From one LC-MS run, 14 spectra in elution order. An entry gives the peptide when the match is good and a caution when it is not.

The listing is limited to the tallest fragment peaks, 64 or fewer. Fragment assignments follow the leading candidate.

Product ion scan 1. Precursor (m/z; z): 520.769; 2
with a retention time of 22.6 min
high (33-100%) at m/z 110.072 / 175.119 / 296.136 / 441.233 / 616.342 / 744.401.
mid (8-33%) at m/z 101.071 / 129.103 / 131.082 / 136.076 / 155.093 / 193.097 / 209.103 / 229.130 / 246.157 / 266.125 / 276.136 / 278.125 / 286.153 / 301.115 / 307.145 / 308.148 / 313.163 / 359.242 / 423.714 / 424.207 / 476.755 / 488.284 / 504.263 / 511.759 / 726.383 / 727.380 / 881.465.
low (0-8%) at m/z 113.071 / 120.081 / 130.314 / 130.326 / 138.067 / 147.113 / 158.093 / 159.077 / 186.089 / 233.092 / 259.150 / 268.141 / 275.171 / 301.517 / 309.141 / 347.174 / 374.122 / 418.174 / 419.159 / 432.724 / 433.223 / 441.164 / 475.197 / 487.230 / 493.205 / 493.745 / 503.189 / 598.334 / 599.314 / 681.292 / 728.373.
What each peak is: 101.071: imm(Q), 110.072: imm(H), 131.082: a2, 158.093: y1-NH3, 159.077: b2, 175.119: y1, 209.103: int(AH), 229.130: y2-NH3, 246.157: y2, 266.125: int(HQ), 268.141: a3, 278.125: b3-H2O, 296.136: b3, 359.242: y3, 424.207: b8-H2O(2+), 432.724: y7-NH3(2+), 433.223: y7-NH3(2+)+i, 441.233: y7(2+), 476.755: y8(2+), 488.284: y4, 511.759: precursor-NH3(2+), 598.334: y5-H2O, 599.314: y5-NH3, 616.342: y5, 681.292: b6, 727.380: y6-NH3, 744.401: y6, 881.465: y7
Match: SAHQQELAR with an M+1 precursor
Est. probability: 0.99
Share of listed intensity explained: 70%
Backbone bonds with an ion: 8 of 8

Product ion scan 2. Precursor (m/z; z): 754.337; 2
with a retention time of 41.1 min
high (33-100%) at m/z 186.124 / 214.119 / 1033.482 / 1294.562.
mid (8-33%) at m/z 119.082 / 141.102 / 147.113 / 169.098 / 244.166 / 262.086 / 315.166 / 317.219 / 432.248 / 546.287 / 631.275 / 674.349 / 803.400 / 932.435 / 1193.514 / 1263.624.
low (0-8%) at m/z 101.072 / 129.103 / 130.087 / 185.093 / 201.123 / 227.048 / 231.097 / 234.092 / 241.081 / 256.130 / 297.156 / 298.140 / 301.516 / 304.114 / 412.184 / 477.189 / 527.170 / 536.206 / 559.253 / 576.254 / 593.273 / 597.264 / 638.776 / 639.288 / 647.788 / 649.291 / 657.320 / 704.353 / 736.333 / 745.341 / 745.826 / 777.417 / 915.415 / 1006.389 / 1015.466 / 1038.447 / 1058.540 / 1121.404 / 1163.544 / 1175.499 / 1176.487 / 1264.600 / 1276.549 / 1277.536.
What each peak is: 101.072: imm(Q), 129.103: y1-H2O, 130.087: y1-NH3, 147.113: y1, 186.124: a2, 201.123: int(VT), 214.119: b2, 231.097: int(TE), 234.092: int(TC[+57.0215]-CO), 262.086: int(TC[+57.0215]), 297.156: b3-H2O, 298.140: b3-NH3, 315.166: b3, 317.219: y3, 432.248: y4, 546.287: y5, 597.264: y10(2+), 638.776: y11-H2O(2+), 647.788: y11(2+), 657.320: y6-NH3, 674.349: y6, 745.341: precursor-H2O(2+), 745.826: precursor-NH3(2+), 803.400: y7, 915.415: y8-NH3, 932.435: y8, 1015.466: y9-H2O, 1033.482: y9, 1175.499: y10-H2O, 1176.487: y10-NH3, 1193.514: y10, 1276.549: y11-H2O, 1277.536: y11-NH3, 1294.562: y11
Match: NVTC[+57.0215]TEEQNN[+0.9840]GLK
Est. probability: 0.99
Share of listed intensity explained: 75%
Backbone bonds with an ion: 10 of 12
Source protein: RNA polymerase II subunit A C-terminal domain phosphatase (CTDP1, A0A8V0Y1D0)

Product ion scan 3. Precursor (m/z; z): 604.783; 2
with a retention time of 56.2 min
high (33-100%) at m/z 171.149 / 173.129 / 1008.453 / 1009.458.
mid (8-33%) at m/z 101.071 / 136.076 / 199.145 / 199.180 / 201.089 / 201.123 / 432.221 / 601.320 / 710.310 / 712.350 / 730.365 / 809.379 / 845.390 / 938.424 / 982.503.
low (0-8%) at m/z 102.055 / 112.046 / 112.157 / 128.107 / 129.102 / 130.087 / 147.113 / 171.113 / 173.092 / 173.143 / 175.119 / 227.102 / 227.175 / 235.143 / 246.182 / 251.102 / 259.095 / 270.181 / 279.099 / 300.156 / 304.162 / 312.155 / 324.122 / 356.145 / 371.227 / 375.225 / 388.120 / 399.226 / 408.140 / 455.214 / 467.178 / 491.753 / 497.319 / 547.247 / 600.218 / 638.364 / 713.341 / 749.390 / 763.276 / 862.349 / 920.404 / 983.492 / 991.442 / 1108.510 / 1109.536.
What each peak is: 102.055: imm(E), 129.102: y1-H2O, 130.087: y1-NH3, 136.076: imm(Y), 147.113: y1, 173.129: a2, 201.123: b2, 227.102: int(EP), 246.182: y2, 251.102: int(YD-CO), 259.095: int(EE), 279.099: int(YD), 356.145: int(EPE), 375.225: y3, 408.140: int(YDE), 455.214: int(PEEV), 601.320: y5, 712.350: y6-H2O, 713.341: y6-NH3, 730.365: y6, 845.390: y7, 1008.453: y8, 1009.458: y8+i
Match: TVYDEPEEVK
Est. probability: 0.90
Share of listed intensity explained: 60%
Backbone bonds with an ion: 7 of 9
Source protein: Docking protein 2 (DOK2, A0A8V0ZAN7)

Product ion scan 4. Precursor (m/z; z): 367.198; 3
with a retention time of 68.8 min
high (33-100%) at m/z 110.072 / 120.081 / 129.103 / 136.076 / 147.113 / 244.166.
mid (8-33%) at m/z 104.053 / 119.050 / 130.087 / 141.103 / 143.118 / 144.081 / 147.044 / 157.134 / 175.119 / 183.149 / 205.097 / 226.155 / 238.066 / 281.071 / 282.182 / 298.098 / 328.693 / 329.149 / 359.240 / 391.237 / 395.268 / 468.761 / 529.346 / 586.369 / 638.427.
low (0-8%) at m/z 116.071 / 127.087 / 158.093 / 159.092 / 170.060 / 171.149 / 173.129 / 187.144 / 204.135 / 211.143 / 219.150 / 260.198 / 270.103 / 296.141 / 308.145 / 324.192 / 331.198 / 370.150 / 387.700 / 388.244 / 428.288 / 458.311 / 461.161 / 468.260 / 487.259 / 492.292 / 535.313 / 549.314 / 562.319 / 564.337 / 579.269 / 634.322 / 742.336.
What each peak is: 110.072: imm(H), 129.103: y1-H2O, 130.087: y1-NH3, 136.076: imm(Y), 147.113: y1, 226.155: y2-H2O, 244.166: y2, 282.182: int(PIA), 388.244: y7(2+), 395.268: int(PIAL), 428.288: y4, 461.161: b3, 468.260: y8(2+), 468.761: y8(2+)+i, 638.427: y6, 742.336: b6
Match: YC[+57.0215]HPIALPK with an M+1 precursor
Est. probability: 0.99
Share of listed intensity explained: 44%
Backbone bonds with an ion: 7 of 8

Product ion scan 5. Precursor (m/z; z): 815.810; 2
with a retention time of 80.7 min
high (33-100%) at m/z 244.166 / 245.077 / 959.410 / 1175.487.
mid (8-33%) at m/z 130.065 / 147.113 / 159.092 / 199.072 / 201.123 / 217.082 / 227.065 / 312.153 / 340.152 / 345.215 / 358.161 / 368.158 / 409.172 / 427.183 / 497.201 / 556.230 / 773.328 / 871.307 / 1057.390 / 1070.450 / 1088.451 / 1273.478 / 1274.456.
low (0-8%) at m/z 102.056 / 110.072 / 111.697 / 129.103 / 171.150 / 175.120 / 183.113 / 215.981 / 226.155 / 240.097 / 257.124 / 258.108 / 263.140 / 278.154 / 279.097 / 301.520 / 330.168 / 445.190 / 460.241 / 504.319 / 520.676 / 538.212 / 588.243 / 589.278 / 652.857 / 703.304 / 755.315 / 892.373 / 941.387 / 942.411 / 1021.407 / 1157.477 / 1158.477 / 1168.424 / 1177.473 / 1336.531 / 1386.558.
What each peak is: 102.056: a1, 129.103: y1-H2O, 147.113: y1, 159.092: imm(W), 183.113: int(IS-H2O), 201.123: int(IS), 217.082: a2, 226.155: y2-H2O, 227.065: b2-H2O, 244.166: y2, 245.077: b2, 330.168: a3, 340.152: b3-H2O, 345.215: y3, 358.161: b3, 427.183: b4-H2O, 445.190: b4, 460.241: y4, 556.230: b5-H2O, 588.243: y10-H3PO4(2+), 589.278: y5, 773.328: y7-H3PO4, 871.307: y7, 959.410: y8-H3PO4, 1057.390: y8, 1088.451: y9-H3PO4, 1168.424: y9-H2O, 1175.487: y10-H3PO4, 1273.478: y10, 1386.558: y11
Match: EDISEWS[+79.9663]DEDTPK
Est. probability: 0.98
Share of listed intensity explained: 72%
Backbone bonds with an ion: 10 of 12
Source protein: Protein kinase C and casein kinase substrate in neurons 3 (PACSIN3, A0A3Q2TZM7)

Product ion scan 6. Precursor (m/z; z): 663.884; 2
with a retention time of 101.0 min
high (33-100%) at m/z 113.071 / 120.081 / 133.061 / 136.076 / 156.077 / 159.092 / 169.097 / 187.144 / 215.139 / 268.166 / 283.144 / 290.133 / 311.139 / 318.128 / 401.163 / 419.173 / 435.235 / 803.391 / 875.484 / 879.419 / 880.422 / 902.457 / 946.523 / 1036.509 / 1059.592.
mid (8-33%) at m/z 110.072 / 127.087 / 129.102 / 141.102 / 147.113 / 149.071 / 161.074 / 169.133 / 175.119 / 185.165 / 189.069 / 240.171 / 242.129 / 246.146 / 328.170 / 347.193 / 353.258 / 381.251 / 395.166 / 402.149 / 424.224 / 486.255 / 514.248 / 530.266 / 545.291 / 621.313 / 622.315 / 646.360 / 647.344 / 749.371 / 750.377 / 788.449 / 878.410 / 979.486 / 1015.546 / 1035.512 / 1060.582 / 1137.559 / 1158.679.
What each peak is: 129.102: y1-H2O, 141.102: a2, 147.113: y1, 169.097: b2, 240.171: a3, 268.166: b3, 381.251: b4, 788.449: y8, 875.484: y9, 946.523: y10, 1158.679: y12
Match: PAVLASGSVLTSPK
Est. probability: 0.90
Share of listed intensity explained: 20%
Backbone bonds with an ion: 6 of 13
Source protein: GC-rich promoter binding protein 1 like 1 (GPBP1L1, E1C977)

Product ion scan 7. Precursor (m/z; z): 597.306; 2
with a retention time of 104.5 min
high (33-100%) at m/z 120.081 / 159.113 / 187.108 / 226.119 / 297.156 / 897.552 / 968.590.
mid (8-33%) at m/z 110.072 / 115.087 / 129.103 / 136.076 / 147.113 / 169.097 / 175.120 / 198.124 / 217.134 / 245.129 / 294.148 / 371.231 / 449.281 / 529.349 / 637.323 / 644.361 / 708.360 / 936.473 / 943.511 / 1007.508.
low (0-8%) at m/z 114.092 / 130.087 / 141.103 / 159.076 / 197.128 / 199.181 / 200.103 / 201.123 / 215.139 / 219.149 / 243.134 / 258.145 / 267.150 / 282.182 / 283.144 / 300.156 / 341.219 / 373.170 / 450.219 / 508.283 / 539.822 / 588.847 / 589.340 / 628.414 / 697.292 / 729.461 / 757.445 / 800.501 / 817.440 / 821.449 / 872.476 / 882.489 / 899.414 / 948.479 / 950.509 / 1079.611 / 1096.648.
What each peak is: 129.103: y1-H2O, 130.087: y1-NH3, 147.113: y1, 159.113: a2, 169.097: b2-H2O, 187.108: b2, 258.145: b3, 294.148: y2, 300.156: int(ADL), 373.170: b4, 508.283: y4, 637.323: y5, 644.361: y6-CH4SO, 708.360: y6, 757.445: y7-CH4SO, 821.449: y7, 872.476: y8-CH4SO, 936.473: y8, 943.511: y9-CH4SO, 1007.508: y9
Match: SVADLAETIM[+15.9949]K
Est. probability: 0.99
Share of listed intensity explained: 34%
Backbone bonds with an ion: 8 of 10
Source protein: L-lactate dehydrogenase A chain (LDHA, P00340)

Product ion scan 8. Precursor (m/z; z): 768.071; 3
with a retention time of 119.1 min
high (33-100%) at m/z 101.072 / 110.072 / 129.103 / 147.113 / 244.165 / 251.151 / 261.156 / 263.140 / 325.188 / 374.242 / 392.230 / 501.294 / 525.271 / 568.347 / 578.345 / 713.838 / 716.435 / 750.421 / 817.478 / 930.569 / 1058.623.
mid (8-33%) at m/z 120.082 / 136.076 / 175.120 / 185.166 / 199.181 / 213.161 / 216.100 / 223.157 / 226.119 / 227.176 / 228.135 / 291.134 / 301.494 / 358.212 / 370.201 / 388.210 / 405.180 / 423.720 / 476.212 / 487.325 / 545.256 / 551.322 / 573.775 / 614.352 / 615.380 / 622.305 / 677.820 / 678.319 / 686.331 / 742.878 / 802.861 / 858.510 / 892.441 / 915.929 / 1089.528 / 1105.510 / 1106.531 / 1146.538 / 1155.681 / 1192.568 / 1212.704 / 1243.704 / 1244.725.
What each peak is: 101.072: imm(Q), 110.072: imm(H), 129.103: y1-H2O, 147.113: y1, 199.181: int(IL-CO), 223.157: a2, 226.119: int(PQ), 227.176: int(IL), 228.135: int(LN), 244.165: y4(2+), 251.151: b2, 261.156: y2, 370.201: b3-H2O, 374.242: y3, 388.210: b3, 423.720: b7(2+), 487.325: y4, 501.294: b4, 545.256: b9(2+), 573.775: b10(2+), 578.345: y10(2+), 615.380: y5, 622.305: b11(2+), 677.820: b12-NH3(2+), 678.319: b12-NH3(2+)+i, 686.331: b12(2+), 716.435: y6, 742.878: b13(2+), 817.478: y7, 892.441: y16-NH3(2+), 930.569: y8, 1058.623: y9, 1089.528: b9, 1146.538: b10, 1155.681: y10, 1212.704: y11
Match: HLHIPTM[+15.9949]ENGPQLTTQILNK with an M+1 precursor
Est. probability: 0.99
Share of listed intensity explained: 61%
Backbone bonds with an ion: 15 of 19
Source protein: Branched-chain-amino-acid aminotransferase (BCAT1, A0A8V0YKJ7)

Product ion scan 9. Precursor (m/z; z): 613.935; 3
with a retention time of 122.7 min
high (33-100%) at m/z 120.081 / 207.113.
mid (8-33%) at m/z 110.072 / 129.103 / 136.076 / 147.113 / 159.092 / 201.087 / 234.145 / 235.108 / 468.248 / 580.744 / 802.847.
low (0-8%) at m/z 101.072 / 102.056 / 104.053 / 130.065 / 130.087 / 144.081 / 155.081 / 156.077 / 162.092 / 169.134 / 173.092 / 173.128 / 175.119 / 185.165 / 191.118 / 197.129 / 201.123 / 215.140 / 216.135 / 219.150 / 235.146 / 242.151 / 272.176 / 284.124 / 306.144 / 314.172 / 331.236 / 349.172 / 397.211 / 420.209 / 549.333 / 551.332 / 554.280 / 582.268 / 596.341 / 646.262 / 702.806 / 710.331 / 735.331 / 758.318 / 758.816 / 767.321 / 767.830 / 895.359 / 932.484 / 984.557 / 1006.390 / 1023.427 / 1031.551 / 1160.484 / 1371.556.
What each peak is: 101.072: imm(Q), 102.056: imm(E), 104.053: imm(M), 110.072: imm(H), 120.081: imm(F), 129.103: y1-H2O, 130.087: y1-NH3, 147.113: y1, 159.092: imm(W), 173.092: int(AE-CO), 201.087: int(AE), 207.113: a2, 216.135: y2-H2O, 234.145: y2, 235.108: b2, 306.144: b3, 314.172: int(AEL), 349.172: y3, 420.209: y4, 580.744: y9(2+), 646.262: y10(2+), 702.806: y11(2+), 735.331: y6, 758.318: y12-H2O(2+), 758.816: y12-NH3(2+), 767.321: y12(2+), 802.847: y13(2+), 895.359: y7, 1006.390: y8-NH3, 1023.427: y8, 1160.484: y9
Match: SFAELMHQC[+57.0215]WEADSK with an M+1 precursor
Est. probability: 0.99
Share of listed intensity explained: 71%
Backbone bonds with an ion: 12 of 14
Source protein: Mitogen-activated protein kinase kinase kinase 20 (MAP3K20, A0A3Q2TWZ8)

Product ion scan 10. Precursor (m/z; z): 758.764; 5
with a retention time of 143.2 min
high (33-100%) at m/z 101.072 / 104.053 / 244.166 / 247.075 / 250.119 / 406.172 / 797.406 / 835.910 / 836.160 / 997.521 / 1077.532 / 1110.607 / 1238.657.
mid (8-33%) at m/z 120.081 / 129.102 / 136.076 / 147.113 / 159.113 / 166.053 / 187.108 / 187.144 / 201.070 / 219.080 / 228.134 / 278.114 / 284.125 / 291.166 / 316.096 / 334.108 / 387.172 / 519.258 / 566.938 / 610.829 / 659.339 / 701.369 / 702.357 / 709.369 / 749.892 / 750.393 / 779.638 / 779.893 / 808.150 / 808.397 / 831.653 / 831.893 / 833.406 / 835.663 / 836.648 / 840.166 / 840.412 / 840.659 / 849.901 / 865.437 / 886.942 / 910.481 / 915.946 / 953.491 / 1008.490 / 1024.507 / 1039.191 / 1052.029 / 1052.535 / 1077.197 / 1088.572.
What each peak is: 101.072: imm(Q), 104.053: imm(M), 120.081: imm(F), 129.102: y1-H2O, 147.113: y1, 187.108: y3(2+), 219.080: a2, 244.166: y2, 247.075: b2, 316.096: b3-H2O, 334.108: b3, 833.406: y7, 1077.197: y27(3+), 1077.532: y27(3+)+i
Match: MDSVQDTGIDHQALLK[+57.0215]QFEHLNHQNPDTFEPK
Est. probability: 0.15
Alternatives: MDSVQDTGIDHQALLKQFEHLNH[+57.0215]QNPDTFEPK (prob. 0.05); MDSVQDTGIDHQALLKQFEH[+57.0215]LNHQNPDTFEPK (prob. 0.05); MDSVQDTGIDH[+57.0215]QALLKQFEHLNHQNPDTFEPK (prob. 0.05)
These differ only in where the modification sits.

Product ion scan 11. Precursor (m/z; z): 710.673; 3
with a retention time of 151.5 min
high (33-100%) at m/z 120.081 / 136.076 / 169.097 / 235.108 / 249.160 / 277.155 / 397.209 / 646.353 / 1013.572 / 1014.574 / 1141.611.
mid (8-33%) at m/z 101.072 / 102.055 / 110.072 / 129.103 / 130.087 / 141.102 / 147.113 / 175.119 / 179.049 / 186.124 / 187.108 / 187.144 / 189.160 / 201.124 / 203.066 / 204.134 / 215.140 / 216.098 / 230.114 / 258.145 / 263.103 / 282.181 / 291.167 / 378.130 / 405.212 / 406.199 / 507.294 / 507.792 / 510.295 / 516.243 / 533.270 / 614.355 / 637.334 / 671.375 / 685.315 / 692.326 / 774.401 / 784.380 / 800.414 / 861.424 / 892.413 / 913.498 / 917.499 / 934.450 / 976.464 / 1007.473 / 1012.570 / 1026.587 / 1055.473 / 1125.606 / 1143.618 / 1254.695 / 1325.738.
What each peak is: 101.072: imm(Q), 102.055: imm(E), 120.081: imm(F), 129.103: y1-H2O, 130.087: y1-NH3, 136.076: imm(Y), 147.113: y1, 186.124: y2-H2O, 187.108: y2-NH3, 204.134: y2, 235.108: a2, 263.103: b2, 291.167: y3, 378.130: b3, 405.212: y4, 516.243: y5-NH3, 533.270: y5, 646.353: y6, 774.401: y7, 892.413: b7, 934.450: y16(2+), 976.464: y9, 1055.473: b8
Match: DFDSLK[+57.0215]EYVDSQLQNSGK
Est. probability: 0.65
Alternatives: DFDSLKE[+57.0215]YVDSQLQNSGK (prob. 0.10)
These differ only in where the modification sits.

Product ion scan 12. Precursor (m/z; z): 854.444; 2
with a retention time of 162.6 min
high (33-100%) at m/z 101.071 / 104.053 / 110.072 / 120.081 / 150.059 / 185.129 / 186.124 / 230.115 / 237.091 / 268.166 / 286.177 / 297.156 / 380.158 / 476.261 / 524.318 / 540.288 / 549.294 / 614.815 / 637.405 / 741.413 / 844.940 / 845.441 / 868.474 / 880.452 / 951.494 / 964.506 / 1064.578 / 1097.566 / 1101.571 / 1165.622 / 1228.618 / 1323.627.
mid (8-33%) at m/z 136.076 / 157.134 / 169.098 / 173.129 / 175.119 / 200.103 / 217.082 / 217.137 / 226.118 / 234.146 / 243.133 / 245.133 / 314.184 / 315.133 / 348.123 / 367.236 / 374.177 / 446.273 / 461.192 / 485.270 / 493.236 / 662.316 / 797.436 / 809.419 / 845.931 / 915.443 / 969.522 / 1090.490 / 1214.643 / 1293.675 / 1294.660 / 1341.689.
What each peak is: 101.071: a1, 120.081: imm(F), 175.119: y1, 200.103: b2, 268.166: int(TLA-H2O), 286.177: int(TLA), 315.133: b3, 446.273: y4, 809.419: y7, 844.940: precursor-H2O(2+), 845.441: precursor-H2O(2+)+i, 880.452: y8, 951.494: y9, 1064.578: y10, 1165.622: y11, 1293.675: y12
Match: QADVQTLAATFDAVTR with an M+1 precursor
Est. probability: 0.99
Share of listed intensity explained: 29%
Backbone bonds with an ion: 10 of 15
Source protein: Phosphatidylinositol transfer protein membrane associated 1 (PITPNM1, A0A8V0ZNA7)

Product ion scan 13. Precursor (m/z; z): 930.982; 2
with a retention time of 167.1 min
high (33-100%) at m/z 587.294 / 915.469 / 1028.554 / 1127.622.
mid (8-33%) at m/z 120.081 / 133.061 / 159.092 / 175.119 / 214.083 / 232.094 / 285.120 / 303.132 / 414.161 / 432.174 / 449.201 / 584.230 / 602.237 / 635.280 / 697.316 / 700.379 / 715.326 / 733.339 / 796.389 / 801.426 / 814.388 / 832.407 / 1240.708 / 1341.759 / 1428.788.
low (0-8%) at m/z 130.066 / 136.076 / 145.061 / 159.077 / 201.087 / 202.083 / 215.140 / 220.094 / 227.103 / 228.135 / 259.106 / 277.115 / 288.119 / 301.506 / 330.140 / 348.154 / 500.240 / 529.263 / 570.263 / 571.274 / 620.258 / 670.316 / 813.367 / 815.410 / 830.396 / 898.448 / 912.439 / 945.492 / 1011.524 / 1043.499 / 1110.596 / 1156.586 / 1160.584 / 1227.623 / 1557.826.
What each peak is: 145.061: b2, 159.077: int(SA), 159.092: imm(W), 175.119: y1, 201.087: int(AE), 214.083: b3-H2O, 215.140: int(TL), 228.135: int(LN), 232.094: b3, 285.120: b4-H2O, 288.119: int(SAE), 303.132: b4, 414.161: b5-H2O, 432.174: b5, 570.263: y4-NH3, 587.294: y4, 620.258: b7, 700.379: y5, 715.326: b8-H2O, 733.339: b8, 801.426: y6, 832.407: b9, 898.448: y7-NH3, 915.469: y7, 945.492: b10, 1011.524: y8-NH3, 1028.554: y8, 1110.596: y9-NH3, 1127.622: y9, 1160.584: b12, 1240.708: y10, 1341.759: y11, 1428.788: y12, 1557.826: y13
Match: SGSAESTLVLNTLPWER with an M+1 precursor
Est. probability: 0.99
Share of listed intensity explained: 75%
Backbone bonds with an ion: 13 of 16
Source protein: Glycoside hydrolase family 38 central domain-containing protein (RCJMB04_18f23, Q5F3F8)

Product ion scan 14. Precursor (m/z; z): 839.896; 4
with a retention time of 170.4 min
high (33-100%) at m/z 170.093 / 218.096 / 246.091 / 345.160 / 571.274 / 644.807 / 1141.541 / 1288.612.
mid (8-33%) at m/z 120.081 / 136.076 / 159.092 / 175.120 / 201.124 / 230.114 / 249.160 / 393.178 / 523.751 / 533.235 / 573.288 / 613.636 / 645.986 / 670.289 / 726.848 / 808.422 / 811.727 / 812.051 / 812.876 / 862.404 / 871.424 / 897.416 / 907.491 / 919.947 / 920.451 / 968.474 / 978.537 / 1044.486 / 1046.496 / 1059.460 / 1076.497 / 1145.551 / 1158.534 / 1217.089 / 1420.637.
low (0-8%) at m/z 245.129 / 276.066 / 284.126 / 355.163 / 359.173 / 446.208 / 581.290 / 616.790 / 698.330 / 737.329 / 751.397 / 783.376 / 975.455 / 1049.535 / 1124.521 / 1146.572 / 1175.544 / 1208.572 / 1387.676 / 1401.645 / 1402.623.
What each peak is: 120.081: imm(F), 136.076: imm(Y), 159.092: imm(W), 175.120: y1, 201.124: int(VT), 218.096: a2, 230.114: int(TQ), 245.129: int(FP), 246.091: b2, 284.126: int(PGE), 345.160: b3, 355.163: int(PGEA), 359.173: int(PFN), 393.178: int(TQY), 446.208: b4, 533.235: y4, 571.274: y9(2+), 613.636: y16(3+), 644.807: y10(2+), 645.986: y17(3+), 670.289: y5, 737.329: b6, 783.376: y6, 811.727: y21(3+), 871.424: y15(2+), 897.416: y7, 919.947: y16(2+), 920.451: y16(2+)+i, 968.474: y17(2+), 1044.486: y8, 1124.521: y9-NH3, 1141.541: y9, 1208.572: y21-NH3(2+), 1217.089: y21(2+), 1288.612: y10, 1387.676: y11, 1402.623: b11-H2O, 1420.637: b11
Match: NMVTQYWPDREPPPGEAVFPFNIHENDR with an M+1 precursor
Est. probability: 0.99
Share of listed intensity explained: 70%
Backbone bonds with an ion: 17 of 27
Source protein: Importin 8 (IPO8, A0A8V0YKZ3)

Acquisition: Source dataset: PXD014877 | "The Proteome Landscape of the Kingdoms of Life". Automated in-StageTip (PreOmics iST) lysis, reduction and alkylation at 95 °C, trypsin/LysC digestion; eukaryotic peptides fractionated into 8 high-pH reversed-phase fractions; nanoLC on uPAC micropillar columns, label-free DDA on Q Exactive HF-X. Conditions of this sample: organism: Gallus gallus; fraction: high-pH fraction 7. Peptides were produced with trypsin as the protease. Dissociation method: HCD.